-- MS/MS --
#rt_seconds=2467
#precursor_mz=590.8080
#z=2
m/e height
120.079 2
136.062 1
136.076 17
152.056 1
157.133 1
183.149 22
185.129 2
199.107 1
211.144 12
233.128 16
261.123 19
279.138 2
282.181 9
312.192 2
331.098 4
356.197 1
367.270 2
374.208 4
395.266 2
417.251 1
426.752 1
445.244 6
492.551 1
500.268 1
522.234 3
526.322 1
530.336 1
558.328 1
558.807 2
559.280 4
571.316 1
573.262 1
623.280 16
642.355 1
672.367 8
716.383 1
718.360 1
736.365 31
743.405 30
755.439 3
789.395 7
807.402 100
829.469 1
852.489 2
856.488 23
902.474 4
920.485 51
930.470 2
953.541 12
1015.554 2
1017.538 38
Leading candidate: YPIALTRAEM[Oxidation]
Estimated confidence: very high, 99%
Elemental formula: C52H85N13O16S | Calculated monoisotopic mass: 1179.5958 Da | Share of listed intensity explained: 93% | Bonds covered: 7 of 9 | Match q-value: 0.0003 | Species: Homo sapiens | Measured neutral mass: 1179.601 Da | Order taken from the database: R7-E9
Peaks accounted for: {"imm(Y)": 136.076, "int(IA-CO)": 157.133, "int(PI-CO)": 183.149, "int(IA)": 185.129, "int(PI)": 211.144, "a2": 233.128, "b2": 261.123, "int(PIA)": 282.181, "b3-H2O": 356.197, "b3": 374.208, "int(PIAL)": 395.266, "a4": 417.251, "b4": 445.244, "y9-H2O^2": 500.268, "y4": 522.234, "a5": 530.336, "b5": 558.328, "p-CH4SO^2": 558.807, "y5-CH4SO": 559.280, "y5": 623.280, "y6-CH4SO": 672.367, "y6-H2O": 718.360, "y6": 736.365, "y7-CH4SO": 743.405, "y7-H2O": 789.395, "y7": 807.402, "y8-CH4SO": 856.488, "y8-H2O": 902.474, "y8": 920.485, "y9-CH4SO": 953.541, "b9": 1015.554, "y9": 1017.538}

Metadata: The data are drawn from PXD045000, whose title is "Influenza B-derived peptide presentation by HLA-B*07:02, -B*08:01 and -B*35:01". The specimen is from Homo sapiens. A protease was not used on the sample before the peptides were measured. Instrument: Q Exactive.